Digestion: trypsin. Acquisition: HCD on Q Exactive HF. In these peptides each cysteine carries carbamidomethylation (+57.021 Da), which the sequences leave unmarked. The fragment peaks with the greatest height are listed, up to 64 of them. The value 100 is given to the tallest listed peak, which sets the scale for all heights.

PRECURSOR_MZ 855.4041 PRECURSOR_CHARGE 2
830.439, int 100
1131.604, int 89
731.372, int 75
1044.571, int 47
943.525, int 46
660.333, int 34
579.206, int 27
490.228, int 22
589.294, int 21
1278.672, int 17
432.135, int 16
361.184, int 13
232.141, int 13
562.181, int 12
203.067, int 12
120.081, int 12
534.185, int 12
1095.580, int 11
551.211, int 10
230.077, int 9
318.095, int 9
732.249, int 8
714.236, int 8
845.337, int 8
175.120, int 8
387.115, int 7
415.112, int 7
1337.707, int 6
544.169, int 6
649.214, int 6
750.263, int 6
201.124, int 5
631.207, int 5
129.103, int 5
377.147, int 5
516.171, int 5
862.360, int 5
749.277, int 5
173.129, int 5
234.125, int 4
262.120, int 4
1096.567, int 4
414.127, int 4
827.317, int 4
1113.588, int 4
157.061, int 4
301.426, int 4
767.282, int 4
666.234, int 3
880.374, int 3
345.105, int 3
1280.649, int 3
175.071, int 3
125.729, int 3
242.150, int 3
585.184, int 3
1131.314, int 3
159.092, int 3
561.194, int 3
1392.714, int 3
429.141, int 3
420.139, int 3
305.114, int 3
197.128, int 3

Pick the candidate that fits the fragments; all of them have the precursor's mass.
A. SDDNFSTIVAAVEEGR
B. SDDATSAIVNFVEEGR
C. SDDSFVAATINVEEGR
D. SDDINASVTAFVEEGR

Final answer: A, SDDNFSTIVAAVEEGR. Series b and y, matched ions: 20 for A, 8 for B, 8 for C and 8 for D.

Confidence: near certain, 99%
Ions assigned: 175.120 [y1 +R], 232.141 [y2 +G], 361.184 [y3 +E], 490.228 [y4 +E], 589.294 [y5 +V], 660.333 [y6 +A], 731.372 [y7 +A], 830.439 [y8 +V], 943.525 [y9 +I], 1044.571 [y10 +T], 1131.604 [y11 +S], 1278.672 [y12 +F], 1392.714 [y13 +N], 203.067 [b2 +SD], 318.095 [b3 +D], 432.135 [b4 +N], 579.206 [b5 +F], 666.234 [b6 +S], 767.282 [b7 +T], 880.374 [b8 +I], 1113.588 [y11-H2O], 414.127 [b4-H2O], 415.112 [b4-NH3], 561.194 [b5-H2O], 562.181 [b5-NH3], 649.214 [b6-NH3], 749.277 [b7-H2O], 750.263 [b7-NH3], 862.360 [b8-H2O], 175.071 [a2], 551.211 [a5], 230.077 [internal DN], 234.125 [internal NF-CO], 242.150 [internal VAA], 262.120 [internal NF], 345.105 [internal DDN], 377.147 [internal DNF], 120.081 [imm F]